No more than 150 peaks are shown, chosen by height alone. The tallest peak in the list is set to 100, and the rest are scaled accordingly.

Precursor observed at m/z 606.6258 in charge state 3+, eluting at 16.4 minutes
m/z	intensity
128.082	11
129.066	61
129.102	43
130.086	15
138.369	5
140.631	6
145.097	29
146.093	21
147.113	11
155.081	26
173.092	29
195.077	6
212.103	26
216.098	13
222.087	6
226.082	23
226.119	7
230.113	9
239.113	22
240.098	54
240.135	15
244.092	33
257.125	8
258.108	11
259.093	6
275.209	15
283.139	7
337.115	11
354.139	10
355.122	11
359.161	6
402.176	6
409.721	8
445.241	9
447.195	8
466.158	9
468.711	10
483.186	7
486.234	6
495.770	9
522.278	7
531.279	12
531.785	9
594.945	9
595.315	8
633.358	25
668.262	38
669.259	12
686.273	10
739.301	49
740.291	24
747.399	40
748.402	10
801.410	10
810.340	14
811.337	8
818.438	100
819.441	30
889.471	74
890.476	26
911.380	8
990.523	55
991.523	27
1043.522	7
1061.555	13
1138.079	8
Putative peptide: QQNEEGAATAANTQEKK
Estimated confidence: very strong, 99%
Mods: none; Molecular formula: C72H120N24O31; Calculated monoisotopic mass: 1816.8551 Da; Precursor error: +0.2 ppm; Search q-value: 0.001; Measured neutral mass: 1816.856 Da; Order not fixed by the main ion series: N3-E5, T13-E15
Peak assignments: 129.066: internal GA | 129.102: y1-H2O+ | 130.086: y1-NH3+ | 145.097: internal AT-CO | 147.113: y1+ | 155.081: internal AT-H2O | 173.092: internal AT | 212.103: internal TQ-H2O | 216.098: internal NT | 226.082: internal NE-H2O | 230.113: internal TQ | 239.113: b2-H2O+ | 240.098: b2-NH3+ | 244.092: internal NE | 257.125: b2+ | 258.108: internal QE | 259.093: internal EE | 275.209: y2+ | 354.139: b3-NH3+ | 409.721: y7++ | 445.241: y8++ | 483.186: b4-NH3+ | 495.770: y9++ | 522.278: y10-H2O++ | 531.279: y10++ | 531.785: y10++ 13C | 595.315: y12++ | 633.358: y5+ | 668.262: b6-H2O+ | 686.273: b6+ | 739.301: b7-H2O+ | 740.291: b7-NH3+ | 747.399: y6+ | 748.402: y6+ 13C | 801.410: y7-NH3+ | 810.340: b8-H2O+ | 811.337: b8-H2O+ 13C | 818.438: y7+ | 819.441: y7+ 13C | 889.471: y8+ | 890.476: y8+ 13C | 911.380: b9-H2O+ | 990.523: y9+ | 991.523: y9+ 13C | 1061.555: y10+

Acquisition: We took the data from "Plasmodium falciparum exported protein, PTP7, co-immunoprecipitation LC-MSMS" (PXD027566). Taxonomy: Plasmodium falciparum 3D7. The digestion used trypsin. Spectra from Q Exactive HF.